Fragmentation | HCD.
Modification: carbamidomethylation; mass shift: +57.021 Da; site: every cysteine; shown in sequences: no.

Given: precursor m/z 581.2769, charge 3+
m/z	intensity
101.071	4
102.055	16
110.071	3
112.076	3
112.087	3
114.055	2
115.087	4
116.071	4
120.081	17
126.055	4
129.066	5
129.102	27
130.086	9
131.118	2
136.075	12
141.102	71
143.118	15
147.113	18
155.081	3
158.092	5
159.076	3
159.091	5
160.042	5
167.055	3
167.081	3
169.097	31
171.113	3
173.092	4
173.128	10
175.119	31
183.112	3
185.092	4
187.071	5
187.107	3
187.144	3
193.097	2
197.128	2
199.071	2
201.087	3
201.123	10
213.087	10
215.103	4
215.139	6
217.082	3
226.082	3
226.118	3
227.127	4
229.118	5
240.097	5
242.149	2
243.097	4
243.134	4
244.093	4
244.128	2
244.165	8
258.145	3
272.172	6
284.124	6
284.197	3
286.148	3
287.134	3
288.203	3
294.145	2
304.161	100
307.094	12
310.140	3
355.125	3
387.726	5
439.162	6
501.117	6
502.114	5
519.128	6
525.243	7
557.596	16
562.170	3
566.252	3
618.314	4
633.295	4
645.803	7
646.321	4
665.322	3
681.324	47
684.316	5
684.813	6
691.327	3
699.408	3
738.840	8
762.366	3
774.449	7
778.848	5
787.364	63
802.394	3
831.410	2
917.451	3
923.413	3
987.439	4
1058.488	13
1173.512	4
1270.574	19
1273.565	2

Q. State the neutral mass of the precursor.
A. 1740.809 Da, calculated as (m/z − 1.00728) × 3.

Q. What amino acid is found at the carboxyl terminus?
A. R, that is, arginine.

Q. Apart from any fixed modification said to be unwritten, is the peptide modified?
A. The answer is no.

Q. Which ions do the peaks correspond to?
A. 175.119 is y1 | 304.161 is y2 | 566.252 is y4 | 665.322 is y5 | 923.413 is y7 | 645.803 is y10^2 | 681.324 is y11^2 | 738.840 is y12^2 | 787.364 is y13^2 | 525.243 is y13^3 | 557.596 is y14^3 | 169.097 is b2 | 158.092 is y1-NH3 | 286.148 is y2-H2O | 287.134 is y2-NH3 | 1273.565 is y10-NH3 | 778.848 is y13-NH3^2 | 141.102 is a2 | 159.076 is int DA-CO | 185.092 is int PD-CO | 187.071 is int DA | 201.123 is int EV-CO | 213.087 is int PD | 229.118 is int EV | 284.124 is int PDA | 310.140 is int PPD | 102.055 is imm. E | 112.087 is imm. R-NH3 | 120.081 is imm. F

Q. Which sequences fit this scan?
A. {"APPDAPNREEVFDER": "very strong"}